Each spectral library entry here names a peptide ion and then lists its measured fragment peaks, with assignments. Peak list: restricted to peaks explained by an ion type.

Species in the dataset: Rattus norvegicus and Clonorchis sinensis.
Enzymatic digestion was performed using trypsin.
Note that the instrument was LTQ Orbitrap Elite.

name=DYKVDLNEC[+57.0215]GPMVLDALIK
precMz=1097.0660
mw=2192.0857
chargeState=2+
m/e,Height,label
672.44,3,y6
621.29,5,b5
559.35,4,y5
556.29,4,PMVLD internal
506.26,10,b4
488.25,5,b4-H2O
446.16,3,C[+57.0215]GPM internal
444.32,5,y4
413.24,3,LDAL internal
407.20,4,b3
389.18,4,b3-H2O
343.20,4,KVD internal
315.11,3,C[+57.0215]GP internal
300.16,10,LDA internal
286.12,3,GPM internal
279.10,2,b2
260.20,11,y2
251.10,17,a2
147.11,16,y1
136.08,7,immonium Y
133.04,3,immonium C(cam)
130.09,9,y1-NH3
129.10,100,y1-H2O
Confidence in the match: almost certain

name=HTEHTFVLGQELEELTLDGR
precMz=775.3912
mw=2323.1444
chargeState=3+
m/e,Height,label
1045.54,24,y9
932.46,31,y8
852.39,18,b7
803.42,27,y7
753.33,24,b6
725.33,17,a6
674.38,21,y6
606.26,21,b5
561.29,25,y5
377.17,17,b6²⁺
368.16,18,b3
294.63,21,b5-H2O²⁺
286.14,18,LDG internal
253.11,17,b4²⁺
232.14,88,y2
215.14,27,LT internal
186.09,22,GQ internal
175.12,34,y1
171.11,17,LG internal
158.09,18,y1-NH3
120.08,100,immonium F
110.07,86,immonium H
102.05,33,immonium E
101.07,20,immonium Q
Confidence in the match: almost certain